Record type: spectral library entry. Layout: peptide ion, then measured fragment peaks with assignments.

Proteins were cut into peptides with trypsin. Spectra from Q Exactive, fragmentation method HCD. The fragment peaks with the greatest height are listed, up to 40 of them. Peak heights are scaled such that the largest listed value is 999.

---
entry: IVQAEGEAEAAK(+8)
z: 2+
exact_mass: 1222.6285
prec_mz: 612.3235
moz: [101.072,102.056,117.102,137.104,137.117,155.082,155.127,172.108,183.077,185.128,185.165,187.071,200.103,201.087,213.160,226.165,228.134,258.108,272.125,297.202,312.119,329.145,341.219,355.071,369.140,426.242,497.226,497.289,497.740,498.181,569.218,626.319,683.347,794.367,812.390,883.425,993.462,994.464,995.453,1011.483]
relInt: [376,172,67,88,240,118,171,74,104,93,999,142,134,112,327,169,150,68,65,257,69,83,157,66,107,126,268,120,158,67,71,70,336,70,230,446,95,217,96,241]
ann: ["imm. Q","imm. E",null,null,"y1-H2O+",null,"y1+","internal QA-CO","internal AE-H2O",null,"a2+","internal EG","internal QA","internal AE","b2+","y2+","internal VQ","internal AEG","internal AEA","y3+",null,"internal QAE","b3+",null,null,"y4+",null,null,null,null,null,"y6+","y7+",null,"y8+","y9+",null,"y10-NH3+",null,"y10+"]
Probability: 0.99

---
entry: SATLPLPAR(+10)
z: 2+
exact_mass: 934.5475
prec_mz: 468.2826
moz: [102.056,110.072,120.081,129.102,131.082,136.076,137.117,143.118,147.114,157.134,159.077,171.113,173.129,175.119,181.061,181.097,183.150,185.128,187.145,197.130,201.125,231.056,233.054,242.114,249.161,258.024,260.125,297.962,299.962,332.018,335.195,344.148,353.218,371.228,371.881,432.884,460.244,484.256,563.355,660.354]
relInt: [114,252,621,421,233,885,442,269,114,228,260,94,99,113,91,78,124,295,303,102,107,272,999,368,200,79,239,130,102,135,88,96,128,83,96,84,100,108,918,98]
ann: [null,null,null,null,"a2+",null,null,null,null,null,"b2+",null,null,null,null,null,null,"y1+",null,null,null,null,null,"b3-H2O+",null,null,"b3+",null,null,null,null,null,"y3+",null,null,null,null,null,"y5+",null]
Probability: 0.99

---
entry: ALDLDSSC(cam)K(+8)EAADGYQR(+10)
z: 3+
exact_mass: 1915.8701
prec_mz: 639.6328
moz: [101.072,102.055,110.072,120.081,129.103,133.043,136.076,137.116,143.119,145.097,155.128,157.134,178.054,185.128,201.122,229.119,289.097,295.948,297.149,300.156,342.163,425.020,427.017,446.865,448.973,533.272,598.844,648.300,695.311,719.333,733.432,752.825,753.328,790.368,804.466,809.368,857.869,858.357,866.883,919.414]
relInt: [118,62,159,61,166,68,237,381,74,53,64,999,114,586,292,208,136,246,62,310,50,113,57,53,60,373,68,115,148,156,146,158,180,195,136,161,68,49,355,188]
ann: ["imm. Q","imm. E",null,null,null,"imm. C(cam)","imm. Y",null,null,null,null,"a2+",null,"b2+","internal LD-CO","internal LD",null,null,"internal C(cam)K(+8)","b3+",null,null,null,null,null,"y4+",null,"y5+","y12++","y6+",null,"y13++","y13++ M+1","y7+",null,"y14++","b16-H2O++",null,"b16++","y8+"]
Probability: 0.99